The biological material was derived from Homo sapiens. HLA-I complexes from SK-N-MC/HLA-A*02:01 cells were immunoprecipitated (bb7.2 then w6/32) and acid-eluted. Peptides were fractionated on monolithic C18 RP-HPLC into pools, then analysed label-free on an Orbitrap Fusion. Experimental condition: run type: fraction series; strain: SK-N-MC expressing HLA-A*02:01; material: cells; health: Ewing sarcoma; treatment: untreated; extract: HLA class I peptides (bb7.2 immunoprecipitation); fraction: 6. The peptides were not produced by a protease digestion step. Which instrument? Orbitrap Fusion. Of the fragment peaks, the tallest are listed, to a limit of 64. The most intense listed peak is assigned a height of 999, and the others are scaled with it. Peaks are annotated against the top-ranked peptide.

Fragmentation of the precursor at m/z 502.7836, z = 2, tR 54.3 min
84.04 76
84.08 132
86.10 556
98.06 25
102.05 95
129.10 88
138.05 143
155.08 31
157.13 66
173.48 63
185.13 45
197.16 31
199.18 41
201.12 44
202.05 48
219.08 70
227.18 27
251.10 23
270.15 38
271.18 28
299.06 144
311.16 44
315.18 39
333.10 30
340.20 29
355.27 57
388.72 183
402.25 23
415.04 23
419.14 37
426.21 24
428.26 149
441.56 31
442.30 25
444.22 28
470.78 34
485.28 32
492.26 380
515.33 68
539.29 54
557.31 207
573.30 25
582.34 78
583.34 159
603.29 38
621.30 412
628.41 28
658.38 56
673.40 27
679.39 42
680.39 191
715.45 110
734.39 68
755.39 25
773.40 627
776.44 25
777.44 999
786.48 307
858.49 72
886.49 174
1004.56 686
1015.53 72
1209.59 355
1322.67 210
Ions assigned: 402.25 is y3 +NRL; 515.33 is y4 +I; 628.41 is y5 +I; 715.45 is y6 +S; 786.48 is y7 +A; 219.08 is b2 +AM(+15.99); 271.18 is y2-NH3; 155.08 is b2-CH4SO; 470.78 is p-CH4SO 2+; 1004.56 is p; 86.10 is immonium L/I
Interpretation: AM(+15.99)ASIINRL
Conf.: fairly high
Alternatives: nothing close
Mods: oxidation on M2; Precursor mass error: +4.2 ppm; Backbone bonds with an ion: 5 of 8; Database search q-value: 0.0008; Precursor neutral mass: 1003.553 Da; Residues the ladder does not order: A1-M2, N7-L9